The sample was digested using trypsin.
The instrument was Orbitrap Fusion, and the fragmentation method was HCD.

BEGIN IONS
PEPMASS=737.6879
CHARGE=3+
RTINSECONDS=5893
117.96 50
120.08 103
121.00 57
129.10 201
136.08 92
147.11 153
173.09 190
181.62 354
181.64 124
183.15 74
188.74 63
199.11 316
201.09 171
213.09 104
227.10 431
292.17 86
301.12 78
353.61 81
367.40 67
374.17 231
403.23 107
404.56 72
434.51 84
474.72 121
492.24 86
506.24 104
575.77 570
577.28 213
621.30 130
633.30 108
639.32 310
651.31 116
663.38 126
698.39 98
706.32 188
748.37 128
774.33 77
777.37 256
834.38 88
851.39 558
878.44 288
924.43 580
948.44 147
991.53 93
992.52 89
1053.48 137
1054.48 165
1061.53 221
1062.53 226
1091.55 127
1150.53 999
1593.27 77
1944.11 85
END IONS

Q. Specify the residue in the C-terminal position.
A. K, that is, lysine.

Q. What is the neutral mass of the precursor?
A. Applying (m/z − 1.00728) × 3 yields 2210.042 Da.

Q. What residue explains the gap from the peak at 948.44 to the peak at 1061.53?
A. The observed gap, 113.09, agrees with the residue mass of leucine or isoleucine (L/I), 113.08.

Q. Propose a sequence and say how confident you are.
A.
#1 AEYKFPDPIPEFAEAETEK | high

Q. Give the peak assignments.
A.
m/z 147.11: y1
m/z 506.24: y4
m/z 577.28: y5
m/z 706.32: y6
m/z 777.37: y7
m/z 924.43: y8
m/z 1053.48: y9
m/z 1150.53: y10
m/z 575.77: y10 2+
m/z 201.09: b2
m/z 492.24: b4
m/z 639.32: b5
m/z 851.39: b7
m/z 948.44: b8
m/z 474.72: b8 2+
m/z 1061.53: b9
m/z 129.10: y1-H2O
m/z 621.30: b5-H2O
m/z 834.38: b7-NH3
m/z 173.09: a2
m/z 199.11: internal PE-CO
m/z 213.09: internal PD
m/z 227.10: internal PE
m/z 292.17: internal YK
m/z 374.17: internal PEF
m/z 120.08: immonium F
m/z 136.08: immonium Y
m/z 1054.48: y9 isotope
m/z 1062.53: b9 isotope

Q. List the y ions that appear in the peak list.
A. y1, y4, y5, y6, y7, y8, y9 and y10.

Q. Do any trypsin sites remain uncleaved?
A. The missed-cleavage count is 1, with no cut after K4.

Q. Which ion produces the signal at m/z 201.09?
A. You are looking at b2 at m/z 201.09, which corresponds to the first 2 residues (AE), charge 1+.

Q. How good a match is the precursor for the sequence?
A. The expected m/z is 737.6879, making the error 0.0 ppm.